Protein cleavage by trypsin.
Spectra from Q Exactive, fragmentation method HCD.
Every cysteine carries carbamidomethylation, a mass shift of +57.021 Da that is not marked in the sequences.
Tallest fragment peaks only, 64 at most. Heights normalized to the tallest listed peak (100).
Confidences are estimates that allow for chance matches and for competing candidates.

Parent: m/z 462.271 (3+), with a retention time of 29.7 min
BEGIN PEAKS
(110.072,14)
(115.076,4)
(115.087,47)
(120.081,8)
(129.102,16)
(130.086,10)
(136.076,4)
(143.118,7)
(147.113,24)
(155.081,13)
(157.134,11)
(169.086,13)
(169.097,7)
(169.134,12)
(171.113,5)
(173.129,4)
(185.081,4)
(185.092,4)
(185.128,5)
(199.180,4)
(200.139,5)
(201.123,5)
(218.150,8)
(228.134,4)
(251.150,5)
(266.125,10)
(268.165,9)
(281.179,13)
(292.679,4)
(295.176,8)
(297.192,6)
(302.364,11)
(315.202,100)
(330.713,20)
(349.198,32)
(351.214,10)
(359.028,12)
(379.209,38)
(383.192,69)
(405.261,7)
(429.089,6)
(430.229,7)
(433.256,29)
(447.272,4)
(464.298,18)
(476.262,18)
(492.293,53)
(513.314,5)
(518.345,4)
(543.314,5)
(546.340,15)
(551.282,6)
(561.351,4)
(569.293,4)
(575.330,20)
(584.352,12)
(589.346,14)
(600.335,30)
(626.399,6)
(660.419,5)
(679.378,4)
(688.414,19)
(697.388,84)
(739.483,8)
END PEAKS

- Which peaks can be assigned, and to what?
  {"imm. H": 110.07, "y1-H2O": 129.10, "y1-NH3": 130.09, "a2": 143.12, "y1": 147.11, "PG internal": 155.08, "PA internal": 169.10, "b2": 171.11, "y2-H2O": 200.14, "y2-NH3": 201.12, "y2": 218.15, "HI internal": 251.15, "GAH internal": 266.13, "PGL internal": 268.17, "b6(2+)": 295.18, "y3-H2O": 297.19, "y3": 315.20, "y7(2+)": 349.20, "a4": 351.21, "b4": 379.21, "PGLD internal": 383.19, "y4": 430.23, "HIPV internal": 447.27, "a5": 464.30, "b5": 492.29, "y5": 543.31, "PGLDPA internal": 551.28, "a6": 561.35, "b12-H2O(2+)": 575.33, "b6": 589.35, "y6": 600.34, "a7": 660.42, "y7-H2O": 679.38, "b7": 688.41, "y7": 697.39}

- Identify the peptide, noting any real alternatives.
  LGAHIPVPGLDPAK (99%)

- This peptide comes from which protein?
  Protein translocase subunit SecY (secY, A0A2S6FBB3), residues 36 to 49.

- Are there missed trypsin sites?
  No missed cleavages.

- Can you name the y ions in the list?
  y1, y2, y3, y4, y5, y6 and y7.

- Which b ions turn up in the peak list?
  b2, b4, b5, b6 and b7.